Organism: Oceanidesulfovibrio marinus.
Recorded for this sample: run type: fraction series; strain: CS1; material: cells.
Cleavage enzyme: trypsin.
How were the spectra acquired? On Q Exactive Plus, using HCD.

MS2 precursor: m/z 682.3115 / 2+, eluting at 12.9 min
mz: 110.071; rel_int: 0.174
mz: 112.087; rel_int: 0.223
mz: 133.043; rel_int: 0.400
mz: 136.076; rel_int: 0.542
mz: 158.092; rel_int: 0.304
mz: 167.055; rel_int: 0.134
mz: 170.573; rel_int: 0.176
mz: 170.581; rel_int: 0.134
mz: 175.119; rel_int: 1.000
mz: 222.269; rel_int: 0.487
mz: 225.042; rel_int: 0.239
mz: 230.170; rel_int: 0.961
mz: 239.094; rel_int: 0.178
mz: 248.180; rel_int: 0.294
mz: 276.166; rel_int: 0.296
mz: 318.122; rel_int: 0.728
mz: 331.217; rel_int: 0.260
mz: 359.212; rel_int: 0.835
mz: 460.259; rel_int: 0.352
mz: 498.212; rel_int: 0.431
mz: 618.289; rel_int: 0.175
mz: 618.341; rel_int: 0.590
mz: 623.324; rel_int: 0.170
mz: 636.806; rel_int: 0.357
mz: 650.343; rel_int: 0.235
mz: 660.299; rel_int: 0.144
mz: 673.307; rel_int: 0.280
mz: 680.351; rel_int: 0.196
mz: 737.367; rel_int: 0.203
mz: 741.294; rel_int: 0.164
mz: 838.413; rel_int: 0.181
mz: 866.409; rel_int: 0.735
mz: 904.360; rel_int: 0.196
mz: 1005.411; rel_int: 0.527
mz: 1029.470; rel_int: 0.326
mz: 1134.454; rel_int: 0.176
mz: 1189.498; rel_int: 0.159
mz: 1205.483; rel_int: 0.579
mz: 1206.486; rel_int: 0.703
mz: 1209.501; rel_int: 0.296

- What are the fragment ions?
  112.087 (immonium R-NH3) | 133.043 (immonium C(cam)) | 136.076 (immonium Y) | 158.092 (y1-NH3) | 175.119 (y1) | 230.170 (cleaved tag) | 318.122 (y2-NH3) | 331.217 (a1) | 359.212 (b1) | 460.259 (b2) | 498.212 (y3) | 623.324 (b3) | 673.307 (parent-H2O 2+) | 680.351 (b4) | 737.367 (b5) | 741.294 (y6) | 838.413 (a6) | 866.409 (b6) | 904.360 (y7) | 1005.411 (y8) | 1029.470 (b7) | 1189.498 (b8)

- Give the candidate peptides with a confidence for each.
  [TMT6plex]-ETYGGEYC[Carbamidomethyl]R, probability 0.99